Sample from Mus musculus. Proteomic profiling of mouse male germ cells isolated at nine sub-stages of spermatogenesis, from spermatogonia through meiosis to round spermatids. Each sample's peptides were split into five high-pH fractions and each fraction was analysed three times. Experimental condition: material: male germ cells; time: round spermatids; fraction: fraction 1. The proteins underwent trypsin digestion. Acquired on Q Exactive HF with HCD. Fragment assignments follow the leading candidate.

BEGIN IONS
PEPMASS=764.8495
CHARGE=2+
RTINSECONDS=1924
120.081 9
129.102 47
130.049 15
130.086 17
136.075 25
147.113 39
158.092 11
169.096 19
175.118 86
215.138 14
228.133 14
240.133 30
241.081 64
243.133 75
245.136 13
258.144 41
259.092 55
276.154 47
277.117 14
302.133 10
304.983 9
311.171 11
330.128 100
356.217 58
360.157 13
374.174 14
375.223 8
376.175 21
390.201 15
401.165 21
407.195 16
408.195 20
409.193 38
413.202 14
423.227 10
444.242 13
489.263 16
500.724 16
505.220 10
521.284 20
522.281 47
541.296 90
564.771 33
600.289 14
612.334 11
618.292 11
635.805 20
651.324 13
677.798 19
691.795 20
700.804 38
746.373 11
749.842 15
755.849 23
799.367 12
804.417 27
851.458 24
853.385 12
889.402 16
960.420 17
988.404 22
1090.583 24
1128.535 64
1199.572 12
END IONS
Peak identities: 129.102: y1-H2O, 130.086: y1-NH3, 147.113: y1, 240.133: int AAP, 258.144: y2-H2O, 276.154: y2, 311.171: int AAPA, 444.242: y4, 541.296: y5, 612.334: y6, 755.849: precursor-H2O^2, 851.458: y9, 960.420: a11, 988.404: b11, 1090.583: y12
Candidate sequences: {"S(ph)EAAPAAPAAAPPAEK": "75%"}
Measured neutral mass: 1527.684 Da